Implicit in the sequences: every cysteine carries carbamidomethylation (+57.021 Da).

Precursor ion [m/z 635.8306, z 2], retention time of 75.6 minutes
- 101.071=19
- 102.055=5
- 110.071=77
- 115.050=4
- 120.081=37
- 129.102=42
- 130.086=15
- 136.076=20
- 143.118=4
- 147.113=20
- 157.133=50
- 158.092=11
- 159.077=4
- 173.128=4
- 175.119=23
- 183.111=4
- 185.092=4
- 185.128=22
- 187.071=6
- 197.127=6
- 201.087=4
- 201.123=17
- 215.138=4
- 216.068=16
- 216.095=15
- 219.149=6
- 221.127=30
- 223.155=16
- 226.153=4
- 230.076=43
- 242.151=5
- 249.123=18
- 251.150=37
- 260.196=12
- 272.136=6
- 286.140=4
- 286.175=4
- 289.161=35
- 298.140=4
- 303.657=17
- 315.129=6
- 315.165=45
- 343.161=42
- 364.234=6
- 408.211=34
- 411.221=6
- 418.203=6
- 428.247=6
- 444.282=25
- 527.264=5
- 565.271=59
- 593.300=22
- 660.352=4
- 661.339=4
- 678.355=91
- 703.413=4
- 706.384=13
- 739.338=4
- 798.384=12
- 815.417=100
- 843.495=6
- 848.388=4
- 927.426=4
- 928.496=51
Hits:
1. GGDILHLFENR (almost certain, 99%)
PTMs: none
Elemental formula: C56H87N17O17
Monoisotopic mass: 1269.6466 Da
Mass error: +0.0 ppm
Share of listed intensity explained: 63%
Backbone bonds with an ion: 9 of 10
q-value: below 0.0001
Order not fixed by the main ion series: none
Peak assignments: 102.055 = imm(E) | 110.071 = imm(H) | 115.050 = b2 | 120.081 = imm(F) | 158.092 = y1-NH3 | 175.119 = y1 | 223.155 = internal-LH-CO | 230.076 = b3 | 251.150 = internal-LH | 272.136 = y2-NH3 | 286.140 = internal-GDI | 289.161 = y2 | 315.165 = a4 | 343.161 = b4 | 364.234 = internal-ILH | 408.211 = y6 2+ | 418.203 = y3 | 565.271 = y4 | 593.300 = b6 | 678.355 = y5 | 706.384 = b7 | 798.384 = y6-NH3 | 815.417 = y6 | 928.496 = y7

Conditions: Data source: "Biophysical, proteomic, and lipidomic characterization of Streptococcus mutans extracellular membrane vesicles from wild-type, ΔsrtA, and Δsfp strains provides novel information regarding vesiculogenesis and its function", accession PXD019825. The sample originates from Streptococcus mutans serotype C. Recorded for this sample: material: cytoplasmic membrane; medium: Terleckyj defined medium; genotype: wild type. Protease used: trypsin. Spectra were acquired on Q Exactive HF.